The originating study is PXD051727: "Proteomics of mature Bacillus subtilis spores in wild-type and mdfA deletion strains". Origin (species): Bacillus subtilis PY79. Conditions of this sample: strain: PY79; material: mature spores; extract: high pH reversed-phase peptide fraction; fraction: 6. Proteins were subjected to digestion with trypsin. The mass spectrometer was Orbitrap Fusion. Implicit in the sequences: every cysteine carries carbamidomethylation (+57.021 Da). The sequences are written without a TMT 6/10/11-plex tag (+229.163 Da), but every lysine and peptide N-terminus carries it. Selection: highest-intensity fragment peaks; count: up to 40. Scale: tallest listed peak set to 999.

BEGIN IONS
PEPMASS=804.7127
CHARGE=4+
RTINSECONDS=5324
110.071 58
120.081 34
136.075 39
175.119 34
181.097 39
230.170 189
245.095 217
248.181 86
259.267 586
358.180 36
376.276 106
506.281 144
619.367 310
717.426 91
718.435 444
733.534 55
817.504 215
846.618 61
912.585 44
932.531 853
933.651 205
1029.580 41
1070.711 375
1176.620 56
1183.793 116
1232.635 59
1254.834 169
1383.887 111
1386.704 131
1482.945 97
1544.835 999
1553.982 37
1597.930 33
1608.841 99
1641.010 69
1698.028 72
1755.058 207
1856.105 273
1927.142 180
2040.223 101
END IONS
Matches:
  EFIVVDPM[Oxidation]LATGGSAVEAIHSLKK (prob. 0.99)
Molecular formula: C137[13C]12H246N31[15N]3O41S
Calculated monoisotopic mass: 3214.8244 Da
Explained intensity: 68%
Backbone bonds with an ion: 22 of 23
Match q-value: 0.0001
Protein match: Uracil phosphoribosyltransferase (upp, P39149)
Protein's organism: Bacillus subtilis
Measured neutral mass: 3214.822 Da
Assignments: 932.531 b6, 718.435 b4, 1070.711 y5, 619.367 b3, 1856.105 y14, 245.095 int(PM[Oxidation]), 817.504 b5, 1755.058 y13, 933.651 y4, 230.170 whole tag, 1927.142 y15, 1254.834 y7, 506.281 b2, 1183.793 y6, 1383.887 y8, 376.276 y1, 2040.223 y16, 1482.945 y9, 1698.028 y12, 1641.010 y11, 846.618 y3, 110.071 Imm-H, 1176.620 b8, 733.534 y2, 1029.580 b7, 1553.982 y10, 358.180 int(PM[Oxidation]L), 120.081 Imm-F